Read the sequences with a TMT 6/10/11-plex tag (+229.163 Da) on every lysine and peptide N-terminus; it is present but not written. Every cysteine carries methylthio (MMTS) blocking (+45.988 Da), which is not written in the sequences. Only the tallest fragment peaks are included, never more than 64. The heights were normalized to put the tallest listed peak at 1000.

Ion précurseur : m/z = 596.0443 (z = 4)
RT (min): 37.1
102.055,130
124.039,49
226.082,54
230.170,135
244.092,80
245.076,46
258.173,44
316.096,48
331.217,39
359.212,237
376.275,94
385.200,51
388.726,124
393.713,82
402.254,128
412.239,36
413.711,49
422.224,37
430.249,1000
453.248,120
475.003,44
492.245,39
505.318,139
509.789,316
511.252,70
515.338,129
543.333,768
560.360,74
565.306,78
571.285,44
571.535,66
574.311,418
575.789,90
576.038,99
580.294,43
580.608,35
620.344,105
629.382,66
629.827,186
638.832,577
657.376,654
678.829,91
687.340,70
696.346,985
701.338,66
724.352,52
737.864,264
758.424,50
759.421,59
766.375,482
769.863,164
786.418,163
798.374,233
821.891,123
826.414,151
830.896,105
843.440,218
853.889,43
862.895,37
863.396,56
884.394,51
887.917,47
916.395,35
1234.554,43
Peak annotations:
y1	376.28
y2	505.32
y3	620.34
y4^2	388.73
y5^2	453.25
y6^2	509.79
y7^2	574.31
y8^2	638.83
y9^2	696.35
y10^2	769.86
y11^2	798.37
y12^2	862.90
b1	359.21
b2	430.25
b3	543.33
b4	657.38
b5	786.42
b6	843.44
b9	1234.55
y4-NH3	759.42
y7-H2O^2	565.31
y8-H2O^2	629.83
y9-H2O^2	687.34
y10-CH4SO^2	737.86
y11-CH4SO^2	766.38
y12-CH4SO^2	830.90
y12-H2O^2	853.89
b2-H2O	412.24
b6-NH3	826.41
a1	331.22
a2	402.25
a3	515.34
a4	629.38
a5	758.42
int(NQ[+0.9840])	244.09
int(DE)	245.08
immonium E	102.06
cleaved tag	230.17
y12^2 iso1	863.40
Sequence: EAINQ[+0.9840]GM[+15.9949]DEELERDEK (confidence 0.99)
Modifications: deamidation on Q5 and oxidation on M7
Explained intensity: 85%
Backbone bonds with an ion: 15 of 15
From protein: Pyruvate dehydrogenase E1 component subunit beta, mitochondrial (Pdhb, Q9D051)
Position in protein: 37-52

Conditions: The biological source of the sample is Mus musculus. Experimental condition: strain: C57BL/6J; material: quadriceps muscle; extract: TiO2 phosphopeptide enrichment (acetyl-lysine flow-through); sex: female; mixed groups: young, aged, aged + Corylin, pooled reference. The peptides result from digestion with trypsin. Mass spectrometer: Orbitrap Fusion Lumos.